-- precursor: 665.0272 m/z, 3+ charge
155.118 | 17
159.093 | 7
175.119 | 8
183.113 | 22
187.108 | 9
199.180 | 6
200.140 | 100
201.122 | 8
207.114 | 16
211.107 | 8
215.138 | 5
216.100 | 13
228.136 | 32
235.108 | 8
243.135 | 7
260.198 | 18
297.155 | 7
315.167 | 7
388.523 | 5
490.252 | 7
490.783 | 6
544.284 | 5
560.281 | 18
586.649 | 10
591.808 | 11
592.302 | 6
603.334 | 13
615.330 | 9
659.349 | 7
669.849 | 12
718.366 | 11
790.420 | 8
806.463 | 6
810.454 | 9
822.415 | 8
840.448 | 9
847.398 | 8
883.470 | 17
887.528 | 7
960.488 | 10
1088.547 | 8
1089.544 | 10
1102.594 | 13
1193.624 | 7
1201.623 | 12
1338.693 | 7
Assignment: NLSVLQHLQLEDLDDLK (very high, 99%)
Mods: none | Molecular formula: C87H145N23O30 | Explained intensity: 64% | Cleavages seen: 12 of 16 | Observed mass: 1992.060 Da | Order taken from the database: N1-L2, L5-Q6, L16-K17
Ions assigned:
183.113: internal LS-H2O
187.108: internal SV
200.140: a2
201.122: internal LS
211.107: b2-NH3
215.138: internal LE-CO
228.136: b2
243.135: internal LE
260.198: y2
297.155: b3-H2O
315.167: b3
490.252: y4
603.334: y5
659.349: precursor-NH3^3
669.849: y11^2
718.366: y6
790.420: y13^2
847.398: y7
883.470: y15^2
960.488: y8
1088.547: y9
1089.544: y9 iso1
1201.623: y10
1338.693: y11

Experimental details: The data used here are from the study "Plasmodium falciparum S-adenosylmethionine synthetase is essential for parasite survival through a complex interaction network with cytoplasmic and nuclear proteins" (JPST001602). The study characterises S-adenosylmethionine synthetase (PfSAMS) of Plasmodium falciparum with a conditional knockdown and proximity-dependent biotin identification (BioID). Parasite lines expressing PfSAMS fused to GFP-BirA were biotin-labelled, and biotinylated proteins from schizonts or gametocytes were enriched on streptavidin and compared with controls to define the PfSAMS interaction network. Sample conditions: organism: Plasmodium falciparum; strain: NF54; extract: streptavidin pull-down of biotinylated proteins; method: nanoLC-MS/MS Orbitrap Exploris 480 DDA positive mode. Proteins were subjected to digestion with trypsin. MS/MS fragmentation: HCD.